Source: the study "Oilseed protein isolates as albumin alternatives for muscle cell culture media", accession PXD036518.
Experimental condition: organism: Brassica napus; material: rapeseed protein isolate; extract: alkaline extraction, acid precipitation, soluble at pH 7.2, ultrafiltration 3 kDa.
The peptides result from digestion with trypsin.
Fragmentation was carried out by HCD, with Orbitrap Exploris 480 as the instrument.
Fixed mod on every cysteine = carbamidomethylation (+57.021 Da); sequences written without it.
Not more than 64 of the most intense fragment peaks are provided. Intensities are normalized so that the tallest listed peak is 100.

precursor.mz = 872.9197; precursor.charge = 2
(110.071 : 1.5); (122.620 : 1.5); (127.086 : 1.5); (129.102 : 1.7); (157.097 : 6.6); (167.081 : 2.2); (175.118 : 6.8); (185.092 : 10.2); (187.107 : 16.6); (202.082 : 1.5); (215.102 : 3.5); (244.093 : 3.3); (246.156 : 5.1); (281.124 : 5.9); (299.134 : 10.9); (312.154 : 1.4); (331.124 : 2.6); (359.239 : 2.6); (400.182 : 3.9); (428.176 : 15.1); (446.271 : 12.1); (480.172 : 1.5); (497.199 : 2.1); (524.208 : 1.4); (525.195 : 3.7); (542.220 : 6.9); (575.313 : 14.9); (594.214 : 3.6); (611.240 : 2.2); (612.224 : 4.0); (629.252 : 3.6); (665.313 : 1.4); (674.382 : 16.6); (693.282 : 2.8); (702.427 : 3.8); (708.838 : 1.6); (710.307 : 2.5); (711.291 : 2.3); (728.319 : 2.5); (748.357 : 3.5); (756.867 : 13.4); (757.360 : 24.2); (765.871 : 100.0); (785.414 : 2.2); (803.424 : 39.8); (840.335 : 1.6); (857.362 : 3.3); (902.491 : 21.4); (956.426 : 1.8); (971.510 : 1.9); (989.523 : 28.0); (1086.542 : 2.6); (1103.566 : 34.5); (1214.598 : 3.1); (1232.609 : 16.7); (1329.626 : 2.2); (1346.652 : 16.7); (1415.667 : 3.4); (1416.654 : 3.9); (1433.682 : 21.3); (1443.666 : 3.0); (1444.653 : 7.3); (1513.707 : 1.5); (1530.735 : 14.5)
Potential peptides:
#1 DVPSNENSVEVESLAR | 0.99
Modifications: none | Mass error: -1.5 ppm | Explained intensity: 89% | Backbone bonds with an ion: 14 of 15 | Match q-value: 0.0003 | Observed mass: 1743.825 Da
Annotation: 157.097 [internal PS-28], 167.081 [internal PS-18], 175.118 [y1], 185.092 [internal PS], 187.107 [a2], 202.082 [internal SN], 215.102 [b2], 244.093 [internal NE], 246.156 [y2], 281.124 [internal PSN-18], 299.134 [internal PSN], 312.154 [b3], 331.124 [internal SNE], 359.239 [y3], 428.176 [internal PSNE], 446.271 [y4], 542.220 [internal PSNEN], 575.313 [y5], 629.252 [internal PSNENS], 665.313 [y12-17^2], 674.382 [y6], 708.838 [y13-17^2], 756.867 [y14-18^2], 757.360 [y14-17^2], 765.871 [y14^2], 785.414 [y7-18], 803.424 [y7], 902.491 [y8], 971.510 [y9-18], 989.523 [y9], 1086.542 [y10-17], 1103.566 [y10], 1214.598 [y11-18], 1232.609 [y11], 1329.626 [y12-17], 1346.652 [y12], 1415.667 [y13-18], 1416.654 [y13-17], 1433.682 [y13], 1513.707 [y14-17], 1530.735 [y14]